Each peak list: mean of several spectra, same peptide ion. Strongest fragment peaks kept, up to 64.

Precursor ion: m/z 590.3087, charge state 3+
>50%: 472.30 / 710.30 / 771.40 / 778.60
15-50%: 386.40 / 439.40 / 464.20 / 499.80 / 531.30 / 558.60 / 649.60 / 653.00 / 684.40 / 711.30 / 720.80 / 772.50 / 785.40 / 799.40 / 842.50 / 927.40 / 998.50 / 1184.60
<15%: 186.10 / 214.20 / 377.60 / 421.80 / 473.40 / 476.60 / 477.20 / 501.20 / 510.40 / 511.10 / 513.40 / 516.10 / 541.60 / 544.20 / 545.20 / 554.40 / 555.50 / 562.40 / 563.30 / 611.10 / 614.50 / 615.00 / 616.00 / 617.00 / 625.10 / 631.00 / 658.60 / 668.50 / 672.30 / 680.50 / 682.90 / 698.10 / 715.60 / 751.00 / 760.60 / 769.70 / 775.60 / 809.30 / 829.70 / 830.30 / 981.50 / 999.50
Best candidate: NVLDELDQAWLPVEK
Certainty: near certain, 99%
Other possibilities: none found
Modified residues: none | Chemical formula: C80H125N19O26 | Intensity explained: 50% | Bonds covered: 8 of 14 | Protein match: 2,3-bisphosphoglycerate-dependent phosphoglycerate mutase (gpmA, P62707) | Residues: 69-83 | Protein's organism: Escherichia coli | Residues the ladder does not order: N1-V2, L3-L6, V13-K15
Assignments: a2 at 186.10, b2 at 214.20, y6 2+ at 386.40, y7 2+ at 421.80, b8 2+ at 464.20, y4 at 472.30, y4 isotope at 473.40, b9 2+ at 499.80, b11 2+ at 649.60, b6 at 684.40, b12 2+ at 698.10, y6 at 771.40, y6 isotope at 772.50, y13 2+ at 778.60, b7 at 799.40, y7 at 842.50, b8 at 927.40, b9 at 998.50, b9 isotope at 999.50, b10 at 1184.60

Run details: Derived from Escherichia coli. Fragmentation was carried out by CID. Fragment masses are of low resolution, good to about 0.5 m/z.